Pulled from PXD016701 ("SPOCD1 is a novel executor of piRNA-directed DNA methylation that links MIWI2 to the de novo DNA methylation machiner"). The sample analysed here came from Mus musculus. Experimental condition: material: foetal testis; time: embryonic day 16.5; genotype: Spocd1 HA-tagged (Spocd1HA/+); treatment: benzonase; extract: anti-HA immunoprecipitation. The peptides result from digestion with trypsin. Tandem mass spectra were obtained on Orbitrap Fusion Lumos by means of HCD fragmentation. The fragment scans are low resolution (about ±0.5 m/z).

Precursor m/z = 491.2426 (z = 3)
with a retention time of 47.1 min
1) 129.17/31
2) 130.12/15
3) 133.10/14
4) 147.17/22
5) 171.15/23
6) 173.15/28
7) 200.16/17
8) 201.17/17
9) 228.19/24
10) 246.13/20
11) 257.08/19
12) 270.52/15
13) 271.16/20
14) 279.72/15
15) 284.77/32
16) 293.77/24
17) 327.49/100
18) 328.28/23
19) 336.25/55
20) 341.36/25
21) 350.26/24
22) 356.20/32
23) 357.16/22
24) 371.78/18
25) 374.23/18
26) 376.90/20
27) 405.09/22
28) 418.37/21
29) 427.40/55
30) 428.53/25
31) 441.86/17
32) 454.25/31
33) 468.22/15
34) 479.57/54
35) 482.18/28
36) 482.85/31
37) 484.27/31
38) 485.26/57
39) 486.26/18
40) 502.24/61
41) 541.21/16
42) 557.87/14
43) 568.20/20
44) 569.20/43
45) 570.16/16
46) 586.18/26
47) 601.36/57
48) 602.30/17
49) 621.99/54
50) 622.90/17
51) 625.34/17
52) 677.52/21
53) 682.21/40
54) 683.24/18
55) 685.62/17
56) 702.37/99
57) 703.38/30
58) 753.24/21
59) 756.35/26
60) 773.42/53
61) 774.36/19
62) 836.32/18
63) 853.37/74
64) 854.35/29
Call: QC[+57.0215]HC[+57.0215]LATVQQVK
Estimated probability: 99%
Modified residues: carbamidomethylation on C2 and carbamidomethylation on C4
Molecular formula: C60H102N20O19S2
Intensity explained: 36%
Bonds covered: 8 of 11
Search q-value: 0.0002
Protein: SPOC domain-containing protein 1 (Spocd1, B1ASB6)
Protein positions: 775-786
Taxon: Mus musculus
Observed mass: 1470.706 Da
Residues the ladder does not order: Q1-C4
Ion assignments: 129.17 [y(1)-H2O], 147.17 [y(1)], 228.19 [y(2)-H2O], 246.13 [y(2)], 293.77 [b(4)^2+], 350.26 [b(5)^2+], 356.20 [y(3)-H2O], 374.23 [y(3)], 484.27 [y(4)-H2O], 502.24 [y(4)], 568.20 [b(4)-H2O], 586.18 [b(4)], 601.36 [y(5)], 602.30 [y(5) M+1], 682.21 [b(5)-NH3], 683.24 [b(5)-NH3 M+1], 702.37 [y(6)], 703.38 [y(6) M+1], 756.35 [y(7)-NH3], 773.42 [y(7)], 774.36 [y(7) M+1]